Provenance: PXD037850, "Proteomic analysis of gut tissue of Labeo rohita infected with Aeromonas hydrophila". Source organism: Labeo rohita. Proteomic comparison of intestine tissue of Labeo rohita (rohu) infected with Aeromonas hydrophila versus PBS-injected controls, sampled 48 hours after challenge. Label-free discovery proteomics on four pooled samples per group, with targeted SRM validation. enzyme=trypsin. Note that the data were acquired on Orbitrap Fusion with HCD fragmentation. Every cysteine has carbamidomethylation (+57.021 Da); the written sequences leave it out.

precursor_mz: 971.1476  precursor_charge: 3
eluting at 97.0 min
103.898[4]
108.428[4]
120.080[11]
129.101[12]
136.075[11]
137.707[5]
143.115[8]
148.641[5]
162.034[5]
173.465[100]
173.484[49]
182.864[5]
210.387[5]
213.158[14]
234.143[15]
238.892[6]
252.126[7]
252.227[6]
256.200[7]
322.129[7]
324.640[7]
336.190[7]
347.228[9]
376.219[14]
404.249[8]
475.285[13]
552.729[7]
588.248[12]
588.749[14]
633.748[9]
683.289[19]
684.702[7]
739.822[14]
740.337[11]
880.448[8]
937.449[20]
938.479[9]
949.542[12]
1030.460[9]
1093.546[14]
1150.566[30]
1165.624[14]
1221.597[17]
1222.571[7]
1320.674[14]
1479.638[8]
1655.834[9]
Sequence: NM[Oxidation]ITGTSQADCAVLIVAGGVGEFEAGISK (confidence 90%)
Modifications: oxidation on M2 | Chemical formula: C123H203N33O44S2 | Mass error: +3.7 ppm | Intensity explained: 28% | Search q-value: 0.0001 | Organism: Labeo rohita | Measured neutral mass: 2910.421 Da | Order not fixed by the main ion series: N1-I15, G19-V20, E22-E24, S28-K29
What each peak is: 1150.566 = y12, 937.449 = y9, 1221.597 = y13, 234.143 = y2, 1320.674 = y14, 1093.546 = y11, 475.285 = y5, 129.101 = y1-H2O, 120.080 = imm F, 347.228 = y3, 880.448 = y8, 404.249 = y4